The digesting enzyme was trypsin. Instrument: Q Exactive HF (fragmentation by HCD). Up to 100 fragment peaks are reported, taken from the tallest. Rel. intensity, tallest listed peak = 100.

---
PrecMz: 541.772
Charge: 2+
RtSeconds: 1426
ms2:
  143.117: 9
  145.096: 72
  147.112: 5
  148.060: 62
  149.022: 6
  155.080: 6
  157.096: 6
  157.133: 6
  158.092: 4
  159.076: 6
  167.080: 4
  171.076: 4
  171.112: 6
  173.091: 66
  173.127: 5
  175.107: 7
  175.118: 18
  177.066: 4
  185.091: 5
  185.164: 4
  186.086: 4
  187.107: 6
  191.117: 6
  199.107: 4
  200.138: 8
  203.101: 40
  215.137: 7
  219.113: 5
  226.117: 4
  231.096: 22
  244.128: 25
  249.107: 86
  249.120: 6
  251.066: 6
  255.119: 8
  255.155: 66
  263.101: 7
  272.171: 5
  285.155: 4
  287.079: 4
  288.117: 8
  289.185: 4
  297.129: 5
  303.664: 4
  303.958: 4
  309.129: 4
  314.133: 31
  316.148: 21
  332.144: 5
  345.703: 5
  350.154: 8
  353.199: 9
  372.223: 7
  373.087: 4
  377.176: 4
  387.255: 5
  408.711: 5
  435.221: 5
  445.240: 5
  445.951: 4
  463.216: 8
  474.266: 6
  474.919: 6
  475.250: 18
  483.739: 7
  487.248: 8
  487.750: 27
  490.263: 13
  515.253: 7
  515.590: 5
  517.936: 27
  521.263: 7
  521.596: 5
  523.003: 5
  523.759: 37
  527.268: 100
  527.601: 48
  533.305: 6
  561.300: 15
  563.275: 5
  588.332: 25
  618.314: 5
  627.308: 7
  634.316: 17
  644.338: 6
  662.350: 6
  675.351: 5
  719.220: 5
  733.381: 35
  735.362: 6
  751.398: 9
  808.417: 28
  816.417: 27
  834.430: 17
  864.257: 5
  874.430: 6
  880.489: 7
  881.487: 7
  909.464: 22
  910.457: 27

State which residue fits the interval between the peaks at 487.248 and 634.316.
The step is 147.068; phenylalanine (F) has residue mass 147.068 and matches it.

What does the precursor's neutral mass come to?
1081.529 Da; that is (m/z − 1.00728) times 2.

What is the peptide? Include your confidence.
TAAKDFVTTE, secure

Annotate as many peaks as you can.
* 148.060 = y1
* 249.107 = y2
* 350.154 = y3
* 173.091 = b2
* 244.128 = b3
* 372.223 = b4
* 487.248 = b5
* 634.316 = b6
* 733.381 = b7
* 834.430 = b8
* 231.096 = y2-H2O
* 332.144 = y3-H2O
* 155.080 = b2-H2O
* 226.117 = b3-H2O
* 816.417 = b8-H2O
* 408.711 = b8-H2O^2
* 145.096 = a2
* 463.216 = internal-DFVT
* 490.263 = internal-KDFV